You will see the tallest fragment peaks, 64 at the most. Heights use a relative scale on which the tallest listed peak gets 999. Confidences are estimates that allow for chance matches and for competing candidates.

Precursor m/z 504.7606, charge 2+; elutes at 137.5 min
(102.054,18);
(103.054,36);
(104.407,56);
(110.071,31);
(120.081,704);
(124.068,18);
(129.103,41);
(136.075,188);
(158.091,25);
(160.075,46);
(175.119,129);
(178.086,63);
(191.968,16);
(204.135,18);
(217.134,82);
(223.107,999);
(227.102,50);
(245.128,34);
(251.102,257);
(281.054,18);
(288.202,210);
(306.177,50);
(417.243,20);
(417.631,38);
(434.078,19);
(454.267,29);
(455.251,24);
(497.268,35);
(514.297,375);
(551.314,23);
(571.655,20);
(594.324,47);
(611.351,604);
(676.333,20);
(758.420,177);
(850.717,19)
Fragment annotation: 175.119 is y1 +R, 288.202 is y2 +L, 417.243 is y3 +E, 514.297 is y4 +P, 611.351 is y5 +P, 306.177 is y5 2+, 758.420 is y6 +F, 251.102 is b2 +SY, 158.091 is y1-NH3, 497.268 is y4-NH3, 594.324 is y5-NH3, 223.107 is a2, 217.134 is int(FP-CO), 227.102 is int(PE), 245.128 is int(FP), 102.054 is imm E, 120.081 is imm F, 136.075 is imm Y
Proposed peptide: SYFPPELR (99%)
Chemical formula: C48H69N11O13
Calculated mass: 1007.5076 Da
Intensity explained: 88%
Cleavages seen: 6 of 7
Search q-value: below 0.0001
Protein match: Acetyl-coenzyme A synthetase (acsA, A0A0H3M171)
Protein positions: 520-527
Observed mass: 1007.507 Da

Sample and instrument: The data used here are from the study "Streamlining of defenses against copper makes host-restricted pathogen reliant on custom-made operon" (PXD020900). This sample is of Bordetella bronchiseptica origin. Sample conditions: material: cells; medium: Stainer-Scholte medium. The proteins had been digested by trypsin. MS used: Q Exactive.